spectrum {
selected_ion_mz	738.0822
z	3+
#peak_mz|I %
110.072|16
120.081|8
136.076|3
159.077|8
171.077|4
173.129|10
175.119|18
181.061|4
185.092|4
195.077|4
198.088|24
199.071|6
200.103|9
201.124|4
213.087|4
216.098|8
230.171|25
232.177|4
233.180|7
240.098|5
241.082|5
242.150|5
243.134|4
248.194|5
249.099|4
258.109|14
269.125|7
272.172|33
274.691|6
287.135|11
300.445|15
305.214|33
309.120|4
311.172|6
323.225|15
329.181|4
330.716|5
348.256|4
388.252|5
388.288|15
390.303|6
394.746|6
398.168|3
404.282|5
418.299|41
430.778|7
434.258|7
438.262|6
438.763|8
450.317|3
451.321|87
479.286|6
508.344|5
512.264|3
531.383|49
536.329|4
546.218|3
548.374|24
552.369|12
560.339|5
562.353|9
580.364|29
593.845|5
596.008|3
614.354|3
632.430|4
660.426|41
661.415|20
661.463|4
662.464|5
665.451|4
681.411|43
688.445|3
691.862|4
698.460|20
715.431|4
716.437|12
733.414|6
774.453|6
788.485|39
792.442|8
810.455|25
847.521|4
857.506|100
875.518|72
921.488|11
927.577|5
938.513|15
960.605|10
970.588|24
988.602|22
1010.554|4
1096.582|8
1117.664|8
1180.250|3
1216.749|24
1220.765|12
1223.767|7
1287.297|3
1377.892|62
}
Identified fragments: 857.506 (b5-H2O), 451.321 (y1), 875.518 (b5), 531.383 (b2), 681.411 (y3), 418.299 (b1), 660.426 (b3), 788.485 (b4), 305.214 (whole tag), 580.364 (y2), 810.455 (y4), 970.588 (b6-H2O), 198.088 (int QS-H2O), 988.602 (b6), 938.513 (y5), 258.109 (int EQ), 921.488 (y5-NH3), 287.135 (int QSA), 173.129 (int SI-CO), 960.605 (a6), 562.353 (y2-H2O), 200.103 (int AQ), 1096.582 (y7), 792.442 (y4-H2O), 159.077 (int SA), 216.098 (int QS), 269.125 (int QSA-H2O), 311.172 (int QSI-H2O), 390.303 (a1), 242.150 (int IQ), 240.098 (int EQ-H2O), 632.430 (a3), 329.181 (int QSI), 847.521 (a5), 201.124 (int SI), 243.134 (int LE)
Likeliest peptide: [+304.2071]-LLEQSIQSAQETEK[+304.2071] - very strong
Elemental formula: C83[13C]14H164N20[15N]4O33; Share of listed intensity explained: 59%; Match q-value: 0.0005; Protein: Dystrophin (DMD, P11532)

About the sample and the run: Biological source: Homo sapiens. The study looks for molecular signatures of myocardial recovery after left ventricular assist device (LVAD) support in heart failure. Paired pre- and post-LVAD left ventricular samples from responders and non-responders, plus non-failing control hearts, were profiled by TMTpro quantitative proteomics and phosphoproteomics. Proteins were digested with trypsin. Acquisition instrument: Q Exactive HF-X. The peak lists were processed by MaxQuant, which moves fragments of known charge to their 1+ m/z.